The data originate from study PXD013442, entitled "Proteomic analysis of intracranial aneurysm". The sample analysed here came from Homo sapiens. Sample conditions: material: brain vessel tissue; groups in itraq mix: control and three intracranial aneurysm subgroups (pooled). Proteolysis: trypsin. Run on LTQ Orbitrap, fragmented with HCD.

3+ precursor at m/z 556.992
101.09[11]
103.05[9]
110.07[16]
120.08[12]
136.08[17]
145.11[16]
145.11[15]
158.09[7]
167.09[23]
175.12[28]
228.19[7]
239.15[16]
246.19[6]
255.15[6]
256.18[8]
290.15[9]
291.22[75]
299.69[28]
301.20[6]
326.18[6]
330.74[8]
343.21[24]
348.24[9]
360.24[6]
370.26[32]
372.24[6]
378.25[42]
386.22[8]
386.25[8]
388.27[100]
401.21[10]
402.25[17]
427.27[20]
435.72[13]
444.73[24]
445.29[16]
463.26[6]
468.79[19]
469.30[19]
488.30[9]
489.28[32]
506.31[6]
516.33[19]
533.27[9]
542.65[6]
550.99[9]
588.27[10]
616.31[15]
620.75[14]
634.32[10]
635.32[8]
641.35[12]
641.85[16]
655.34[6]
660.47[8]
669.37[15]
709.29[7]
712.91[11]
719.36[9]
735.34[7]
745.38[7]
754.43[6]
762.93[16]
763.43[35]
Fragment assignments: y1 = 291.22 | y2 = 388.27 | y3 = 660.47 | y3++ = 330.74 | y5++ = 468.79 | b4 = 533.27 | b5 = 634.32 | b9++ = 641.35 | y2-H2O = 370.26 | y4-H2O++ = 386.25 | b3-H2O = 386.22 | b5-H2O = 616.31 | p-H2O+++ = 550.99 | imm. F = 120.08 | y5++ 13C = 469.30 | b9++ 13C = 641.85
Top hit: (itraq4)-TGTETVFEK(itraq4)PK(itraq4)
P(correct): 0.99
Modified residues: an iTRAQ 4-plex tag on the N-terminus, an iTRAQ 4-plex tag on K9 and an iTRAQ 4-plex tag on K11; Chemical formula: C67[13C]9H125N16[15N]3O22; Calculated monoisotopic mass: 1667.9460 Da; Bond coverage: 6 of 10; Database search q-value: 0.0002; From protein: Musculoskeletal embryonic nuclear protein 1 (MUSTN1, Q8IVN3); Taxon: Homo sapiens; Measured neutral mass: 1667.954 Da